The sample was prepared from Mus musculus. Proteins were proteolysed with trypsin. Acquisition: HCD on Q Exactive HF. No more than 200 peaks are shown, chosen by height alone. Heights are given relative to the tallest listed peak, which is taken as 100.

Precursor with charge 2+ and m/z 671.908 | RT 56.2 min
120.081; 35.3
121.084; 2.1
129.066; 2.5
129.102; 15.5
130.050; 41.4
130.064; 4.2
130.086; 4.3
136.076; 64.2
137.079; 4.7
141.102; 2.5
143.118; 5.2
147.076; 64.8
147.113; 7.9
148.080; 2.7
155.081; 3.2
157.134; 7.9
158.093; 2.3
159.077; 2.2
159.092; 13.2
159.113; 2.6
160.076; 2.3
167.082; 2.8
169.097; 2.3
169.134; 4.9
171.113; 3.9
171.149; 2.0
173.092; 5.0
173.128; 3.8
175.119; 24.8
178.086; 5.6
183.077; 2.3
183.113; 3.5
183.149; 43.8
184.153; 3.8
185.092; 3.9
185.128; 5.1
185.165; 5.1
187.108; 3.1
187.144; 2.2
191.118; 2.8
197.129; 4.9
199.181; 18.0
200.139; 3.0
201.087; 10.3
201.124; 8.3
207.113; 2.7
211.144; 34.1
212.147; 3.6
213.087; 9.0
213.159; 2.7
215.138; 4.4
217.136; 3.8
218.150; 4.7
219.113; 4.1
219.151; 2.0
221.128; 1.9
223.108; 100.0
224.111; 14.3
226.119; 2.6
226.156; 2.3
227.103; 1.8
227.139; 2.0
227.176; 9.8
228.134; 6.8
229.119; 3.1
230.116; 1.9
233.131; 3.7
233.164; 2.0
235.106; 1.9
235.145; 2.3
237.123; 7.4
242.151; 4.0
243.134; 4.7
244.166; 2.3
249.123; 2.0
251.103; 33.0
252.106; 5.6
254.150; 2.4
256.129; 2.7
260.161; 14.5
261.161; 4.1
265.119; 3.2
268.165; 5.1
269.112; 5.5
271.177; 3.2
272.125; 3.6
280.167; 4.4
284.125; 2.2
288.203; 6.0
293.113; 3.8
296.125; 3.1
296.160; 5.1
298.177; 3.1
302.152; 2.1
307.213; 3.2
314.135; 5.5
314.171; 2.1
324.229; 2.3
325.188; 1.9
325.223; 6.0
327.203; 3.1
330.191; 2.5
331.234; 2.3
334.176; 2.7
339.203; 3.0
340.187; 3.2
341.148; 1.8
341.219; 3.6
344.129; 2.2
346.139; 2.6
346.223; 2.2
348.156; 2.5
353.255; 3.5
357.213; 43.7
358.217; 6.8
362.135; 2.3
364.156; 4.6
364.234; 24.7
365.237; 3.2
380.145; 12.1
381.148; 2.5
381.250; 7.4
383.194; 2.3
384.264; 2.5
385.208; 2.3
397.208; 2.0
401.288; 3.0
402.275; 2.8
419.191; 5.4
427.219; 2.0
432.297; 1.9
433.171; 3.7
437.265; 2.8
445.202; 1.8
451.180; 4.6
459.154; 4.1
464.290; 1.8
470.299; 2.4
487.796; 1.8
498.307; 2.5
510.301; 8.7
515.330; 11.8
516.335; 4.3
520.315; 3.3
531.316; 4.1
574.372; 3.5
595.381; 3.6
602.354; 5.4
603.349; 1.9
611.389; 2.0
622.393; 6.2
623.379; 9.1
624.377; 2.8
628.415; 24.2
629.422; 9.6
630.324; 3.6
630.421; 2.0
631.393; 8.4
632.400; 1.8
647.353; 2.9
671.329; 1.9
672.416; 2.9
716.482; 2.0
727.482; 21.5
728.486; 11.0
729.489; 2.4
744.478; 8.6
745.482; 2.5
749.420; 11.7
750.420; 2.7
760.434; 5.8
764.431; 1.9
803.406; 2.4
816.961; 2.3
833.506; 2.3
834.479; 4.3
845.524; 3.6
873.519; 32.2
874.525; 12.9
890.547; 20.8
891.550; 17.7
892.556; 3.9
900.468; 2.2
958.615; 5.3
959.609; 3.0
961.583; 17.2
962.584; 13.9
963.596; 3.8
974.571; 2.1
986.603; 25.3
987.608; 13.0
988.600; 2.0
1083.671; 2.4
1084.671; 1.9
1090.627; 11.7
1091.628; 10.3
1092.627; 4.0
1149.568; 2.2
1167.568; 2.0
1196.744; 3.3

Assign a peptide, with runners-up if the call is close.
- LLHPLGIELPLQ	0.99

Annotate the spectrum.
147.08 = y1; 357.21 = y3; 130.05 = y1-NH3; 873.52 = b8; 986.60 = b9; 364.23 = b3; 199.18 = a2; 260.16 = y2; 987.61 = b9 isotope; 874.53 = b8 isotope; 227.18 = b2; 623.38 = int. PLGIEL; 744.48 = b7; 631.39 = b6; 381.25 = int. PLGI; 358.22 = y3 isotope; 958.62 = a9; 268.17 = int. PLG; 243.13 = y2-NH3; 242.15 = y2-H2O; 845.52 = a8; 574.37 = b5; 1196.74 = b11; 365.24 = b3 isotope; 340.19 = y3-NH3; 339.20 = y3-H2O; 624.38 = int. PLGIEL isotope; 437.27 = b8++; 148.08 = y1 isotope; 745.48 = b7 isotope; 129.07 = y1-H2O; 470.30 = y4; 324.23 = int. LPL; 346.22 = b3-H2O; 716.48 = a7; 632.40 = b6 isotope

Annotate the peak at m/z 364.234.
m/z 364.234 is b3: the first 3 residues (LLH), charge 1+.

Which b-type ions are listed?
b2, b3, b5, b6, b7, b8, b9 and b11.

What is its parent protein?
Peroxisomal sarcosine oxidase (Pipox, Q9D826), residues 209 to 220.